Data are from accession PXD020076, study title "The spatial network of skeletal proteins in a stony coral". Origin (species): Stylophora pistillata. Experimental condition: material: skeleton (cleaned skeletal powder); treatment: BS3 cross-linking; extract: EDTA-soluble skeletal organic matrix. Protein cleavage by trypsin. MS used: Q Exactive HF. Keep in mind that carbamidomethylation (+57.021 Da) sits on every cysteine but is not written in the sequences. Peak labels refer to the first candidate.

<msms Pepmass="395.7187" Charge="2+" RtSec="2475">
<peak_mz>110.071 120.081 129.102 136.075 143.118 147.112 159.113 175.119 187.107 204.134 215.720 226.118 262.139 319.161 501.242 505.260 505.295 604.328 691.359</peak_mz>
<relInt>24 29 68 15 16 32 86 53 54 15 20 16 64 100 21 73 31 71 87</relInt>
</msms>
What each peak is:
ion	m/z
y1	147.11
y2	262.14
y3	319.16
y5	505.26
y6	604.33
y7	691.36
b2	187.11
y1-H2O	129.10
a2	159.11
Peptide: VSVSVGN[Deamidated]K
Reliability: confident, 98%
Modifications: deamidation on N7; Calculated monoisotopic mass: 789.4232 Da; Precursor error: -0.5 ppm; Matched intensity: 72%; Bonds covered: 6 of 7; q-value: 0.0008; Protein's organism: Stylophora pistillata; Residues the ladder does not order: S4-V5